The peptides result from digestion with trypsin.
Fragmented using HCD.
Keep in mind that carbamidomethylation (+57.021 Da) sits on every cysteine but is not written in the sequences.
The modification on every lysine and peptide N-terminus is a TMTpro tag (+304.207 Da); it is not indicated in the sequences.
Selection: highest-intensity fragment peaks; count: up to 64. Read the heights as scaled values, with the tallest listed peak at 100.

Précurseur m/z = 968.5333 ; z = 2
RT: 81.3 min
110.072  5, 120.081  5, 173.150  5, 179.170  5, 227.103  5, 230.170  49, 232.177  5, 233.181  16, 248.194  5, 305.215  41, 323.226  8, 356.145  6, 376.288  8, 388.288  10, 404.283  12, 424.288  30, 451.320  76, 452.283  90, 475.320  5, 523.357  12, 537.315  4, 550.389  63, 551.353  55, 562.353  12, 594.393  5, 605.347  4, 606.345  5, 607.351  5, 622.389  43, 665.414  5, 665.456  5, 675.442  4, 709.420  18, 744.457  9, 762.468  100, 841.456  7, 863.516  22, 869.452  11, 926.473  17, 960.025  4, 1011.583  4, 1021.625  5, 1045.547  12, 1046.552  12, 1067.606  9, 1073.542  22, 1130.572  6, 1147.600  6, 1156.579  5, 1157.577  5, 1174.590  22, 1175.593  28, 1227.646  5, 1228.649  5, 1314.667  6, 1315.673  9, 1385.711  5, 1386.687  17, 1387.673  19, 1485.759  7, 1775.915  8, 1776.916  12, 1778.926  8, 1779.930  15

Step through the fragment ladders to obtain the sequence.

Precursor: m/z 968.5333; charge: 2+; neutral mass: 1935.052 Da.

We read the y series from the C-terminus, starting from water plus a proton (19.018):
y1 451.320: +432.302 = K(+304.21)
y2 550.389: +99.069 = V
y3 665.414: +115.025 = D
y4 762.468: +97.054 = P
y5 863.516: +101.048 = T
y7 1067.606: +204.090 = a gap that fits F + G (order open)
y8 1227.646: +160.040 = C(+57.02)
y9 1314.667: +87.021 = S
y10 1385.711: +71.044 = A
Remaining mass between the last y ion and MH+: 550.35 = a gap that fits F + V, after taking off the terminal +304.21 (order open)

From a start of one proton (1.007), the b ions read from the N-terminal end:
b1 452.283: +451.276 = F with the terminal +304.21
b2 551.353: +99.070 = V
b3 622.389: +71.036 = A
b4 709.420: +87.031 = S
b5 869.452: +160.032 = C(+57.02)
b6 926.473: +57.021 = G
b7 1073.542: +147.069 = F
b8 1174.590: +101.048 = T

The assignment is FVASCGFTPDVK, and calculation gives its mass as 1935.042 Da.

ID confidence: 99%
Explained peaks:
ion	m/z
y4	762.468
b1	452.283
y1	451.320
y2	550.389
b2	551.353
b3	622.389
cleaved tag	305.215
a1	424.288
b8 M+1	1175.593
b8	1174.590
y5	863.516
b7	1073.542
b4	709.420
b6	926.473
a7 M+1	1046.552
a2	523.357
a7	1045.547
b5	869.452
y4-H2O	744.457
y7	1067.606
y9 M+1	1315.673
a5	841.456
y9	1314.667
imm. F	120.081
y8 M+1	1228.649
y10	1385.711
y8	1227.646
y3	665.414
b8-H2O M+1	1157.577
a3	594.393
b8-H2O	1156.579